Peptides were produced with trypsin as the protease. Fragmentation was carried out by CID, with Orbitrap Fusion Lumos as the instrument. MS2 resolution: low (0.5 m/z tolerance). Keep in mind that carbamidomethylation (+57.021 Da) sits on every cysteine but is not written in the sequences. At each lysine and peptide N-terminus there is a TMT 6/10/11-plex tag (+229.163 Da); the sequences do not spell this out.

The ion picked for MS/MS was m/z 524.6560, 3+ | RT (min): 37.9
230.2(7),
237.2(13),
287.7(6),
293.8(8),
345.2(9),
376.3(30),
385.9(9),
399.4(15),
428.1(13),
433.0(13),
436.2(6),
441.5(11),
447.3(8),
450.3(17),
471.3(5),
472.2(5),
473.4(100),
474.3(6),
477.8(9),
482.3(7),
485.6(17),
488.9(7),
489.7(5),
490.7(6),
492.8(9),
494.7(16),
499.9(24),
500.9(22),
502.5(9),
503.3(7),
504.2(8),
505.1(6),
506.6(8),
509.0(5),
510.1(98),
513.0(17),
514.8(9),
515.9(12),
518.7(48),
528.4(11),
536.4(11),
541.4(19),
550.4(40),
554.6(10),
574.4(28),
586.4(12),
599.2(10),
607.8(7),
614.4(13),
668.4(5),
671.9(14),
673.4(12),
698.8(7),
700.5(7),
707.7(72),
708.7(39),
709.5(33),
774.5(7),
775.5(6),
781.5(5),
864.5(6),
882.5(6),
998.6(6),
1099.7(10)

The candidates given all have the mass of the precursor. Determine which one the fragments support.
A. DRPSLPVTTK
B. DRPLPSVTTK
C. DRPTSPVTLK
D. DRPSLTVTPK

Which one? D, DRPSLTVTPK.

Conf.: firm, 99%
Marked peaks: 376.3 is y1, 473.4 is y2, 237.2 is y2++, 574.4 is y3, 287.7 is y3++, 673.4 is y4, 774.5 is y5, 536.4 is y8++, 614.4 is y9++, 345.2 is b1, 450.3 is b6++, 998.6 is b7, 499.9 is b7++, 1099.7 is b8, 550.4 is b8++, 599.2 is b9++, 668.4 is b4-NH3, 781.5 is b5-NH3, 882.5 is b6-NH3, 441.5 is b6-H2O++, 541.4 is b8-H2O++, 518.7 is p-H2O+++, 474.3 is y2 isotope